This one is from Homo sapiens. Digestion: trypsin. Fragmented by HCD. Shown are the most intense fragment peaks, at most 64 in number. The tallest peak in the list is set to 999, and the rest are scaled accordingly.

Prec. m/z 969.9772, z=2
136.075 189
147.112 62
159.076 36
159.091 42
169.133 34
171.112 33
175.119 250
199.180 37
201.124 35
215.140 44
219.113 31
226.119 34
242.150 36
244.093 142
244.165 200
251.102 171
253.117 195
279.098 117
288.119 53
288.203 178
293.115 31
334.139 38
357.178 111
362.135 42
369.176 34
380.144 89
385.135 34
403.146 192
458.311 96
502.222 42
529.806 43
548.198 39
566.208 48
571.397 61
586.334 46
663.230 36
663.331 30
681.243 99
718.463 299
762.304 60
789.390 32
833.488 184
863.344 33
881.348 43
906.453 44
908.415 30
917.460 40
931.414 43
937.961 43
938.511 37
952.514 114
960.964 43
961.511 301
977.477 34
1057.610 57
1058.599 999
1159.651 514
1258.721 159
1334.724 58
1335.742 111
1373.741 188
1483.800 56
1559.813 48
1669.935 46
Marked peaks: y1 +R (175.119), y2 +L (288.203), y4 +AV (458.311), y5 +L (571.397), y6 +F (718.463), y7 +N[+0.9840] (833.488), y9 +PQ (1058.599), y9++ (529.806), y10 +T (1159.651), y11 +V (1258.721), y12 +D (1373.741), y14 +GE (1559.813), b2 +DY (279.098), b3 +T (380.144), b5 +GE (566.208), b6 +D (681.243), b8 +VT (881.348), b3-H2O (362.135), b5-H2O (548.198), b6-H2O (663.230), b7-H2O (762.304), b8-H2O (863.344), a2 (251.102), precursor-H2O++ (960.964), internal TG (159.076), internal AV (171.112), internal VT (201.124), internal PQ (226.119), internal QN[+0.9840] (244.093), internal TGE (288.119), internal TGED (403.146), Y immonium (136.075)
Proposed peptide: DYTGEDVTPQN[+0.9840]FLAVLR
Confidence: near certain, 98%
Next best: none
Monoisotopic mass: 1937.9371 Da
Error: +1.4 ppm
Matched intensity: 68%
Neutral mass: 1937.940 Da
Order not fixed by the main ion series: D1-Y2, G4-E5, P9-Q10, A14-V15